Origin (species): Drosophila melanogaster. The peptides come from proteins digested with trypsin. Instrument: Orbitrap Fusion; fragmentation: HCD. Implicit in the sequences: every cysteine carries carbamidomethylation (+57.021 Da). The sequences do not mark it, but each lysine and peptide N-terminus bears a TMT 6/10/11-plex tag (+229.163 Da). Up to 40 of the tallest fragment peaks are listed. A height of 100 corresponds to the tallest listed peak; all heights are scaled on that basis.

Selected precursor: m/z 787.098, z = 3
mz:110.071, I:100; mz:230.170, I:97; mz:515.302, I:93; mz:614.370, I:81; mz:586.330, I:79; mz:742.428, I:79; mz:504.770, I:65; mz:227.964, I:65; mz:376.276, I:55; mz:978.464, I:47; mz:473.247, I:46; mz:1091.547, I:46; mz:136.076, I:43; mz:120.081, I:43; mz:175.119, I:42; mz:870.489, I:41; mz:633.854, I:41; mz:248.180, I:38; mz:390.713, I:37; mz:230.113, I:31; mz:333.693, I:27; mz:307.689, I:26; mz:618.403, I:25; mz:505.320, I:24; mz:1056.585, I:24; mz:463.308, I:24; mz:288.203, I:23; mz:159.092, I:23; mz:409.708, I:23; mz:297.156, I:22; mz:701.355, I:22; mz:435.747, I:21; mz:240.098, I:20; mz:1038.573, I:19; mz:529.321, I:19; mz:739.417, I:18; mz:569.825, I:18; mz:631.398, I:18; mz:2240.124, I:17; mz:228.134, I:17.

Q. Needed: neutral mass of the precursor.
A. Subtract 1.00728 from the m/z and multiply the result by 3: 2358.272 Da.

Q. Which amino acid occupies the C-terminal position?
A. The residue is arginine (R).

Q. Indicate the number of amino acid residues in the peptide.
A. 19 residues long.

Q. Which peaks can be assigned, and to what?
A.
- 136.08: imm. Y
- 175.12: y1
- 228.13: int VQ
- 230.17: intact tag
- 473.25: y4
- 515.30: b3
- 586.33: y5
- 614.37: b4
- 701.36: y6
- 742.43: b5
- 870.49: b6
- 978.46: y8
- 1038.57: b8-H2O
- 1056.59: b8
- 1091.55: y9

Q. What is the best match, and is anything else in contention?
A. GIDVQQVSLVINYDLPSNR
How sure: 0.99

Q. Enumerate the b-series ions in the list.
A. b3, b4, b5, b6 and b8.

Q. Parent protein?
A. Eukaryotic initiation factor 4A (eIF4A, Q02748), residues 332 to 350; number of other genes with the same peptide: 1.

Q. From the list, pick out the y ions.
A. y1, y4, y5, y6, y8 and y9.